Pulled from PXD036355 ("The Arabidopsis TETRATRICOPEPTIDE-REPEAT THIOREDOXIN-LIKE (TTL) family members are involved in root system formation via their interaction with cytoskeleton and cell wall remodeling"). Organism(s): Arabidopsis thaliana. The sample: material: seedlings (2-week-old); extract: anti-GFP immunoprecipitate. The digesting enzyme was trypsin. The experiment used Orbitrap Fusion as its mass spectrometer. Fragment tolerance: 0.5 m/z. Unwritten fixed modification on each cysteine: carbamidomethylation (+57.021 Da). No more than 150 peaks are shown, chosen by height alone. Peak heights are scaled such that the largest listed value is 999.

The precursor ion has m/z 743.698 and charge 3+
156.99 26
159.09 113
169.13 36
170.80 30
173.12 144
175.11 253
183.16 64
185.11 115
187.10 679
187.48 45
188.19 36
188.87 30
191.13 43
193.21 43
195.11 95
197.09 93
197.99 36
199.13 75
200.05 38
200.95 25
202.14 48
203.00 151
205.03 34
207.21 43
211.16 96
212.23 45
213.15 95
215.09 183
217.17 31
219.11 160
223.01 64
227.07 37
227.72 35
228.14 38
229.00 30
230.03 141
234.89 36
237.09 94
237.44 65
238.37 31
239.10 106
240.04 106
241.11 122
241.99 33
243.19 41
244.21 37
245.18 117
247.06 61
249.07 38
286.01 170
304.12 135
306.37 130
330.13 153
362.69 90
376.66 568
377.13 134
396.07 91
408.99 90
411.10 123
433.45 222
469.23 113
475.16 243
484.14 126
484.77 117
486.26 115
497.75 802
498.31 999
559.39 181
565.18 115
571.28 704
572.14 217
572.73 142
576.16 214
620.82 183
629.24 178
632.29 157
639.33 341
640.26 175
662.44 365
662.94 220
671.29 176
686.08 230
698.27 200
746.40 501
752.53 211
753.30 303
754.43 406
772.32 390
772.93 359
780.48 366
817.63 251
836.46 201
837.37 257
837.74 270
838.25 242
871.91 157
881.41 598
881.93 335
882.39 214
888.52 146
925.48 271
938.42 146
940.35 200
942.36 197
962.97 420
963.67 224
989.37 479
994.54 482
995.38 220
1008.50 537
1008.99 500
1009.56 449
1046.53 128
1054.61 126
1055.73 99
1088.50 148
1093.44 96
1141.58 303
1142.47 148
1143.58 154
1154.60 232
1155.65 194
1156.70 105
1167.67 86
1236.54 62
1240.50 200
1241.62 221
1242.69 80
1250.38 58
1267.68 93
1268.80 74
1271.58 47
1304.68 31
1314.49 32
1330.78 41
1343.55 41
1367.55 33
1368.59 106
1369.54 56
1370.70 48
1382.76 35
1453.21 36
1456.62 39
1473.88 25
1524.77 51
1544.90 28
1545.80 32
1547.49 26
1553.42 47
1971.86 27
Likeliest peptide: RDHMVLLEFVTAAGITHGM[+15.9949]D (prob. 80%) or RDHMVLLEFVTAAGITH[+15.9949]GMD (prob. 15%)
Protein match: Green fluorescent protein (GFP, P42212)
Residues: 215-234
Taxon: Aequorea victoria
Fragment ions, assuming the first: b8++ (497.75) | b9++ (571.28) | b6++ (376.66) | y7+ (746.40) | b8+ (994.54) | y10+ (989.37) | b11-H2O++ (662.44) | b5+ (639.33) | b9+ (1141.58) | y4+ (475.16) | b7++ (433.45) | b8+ M+1 (995.38) | y5+ (576.16) | b6+ (752.53) | y16-H2O++ (836.46) | b10++ (620.82) | y6-H2O+ or b11++ (671.29) | b5+ M+1 (640.26) | y11+ (1088.50) | b9+ M+1 (1142.47) | y9+ (888.52) | y10-H2O++ (486.26) | b3++ (205.03)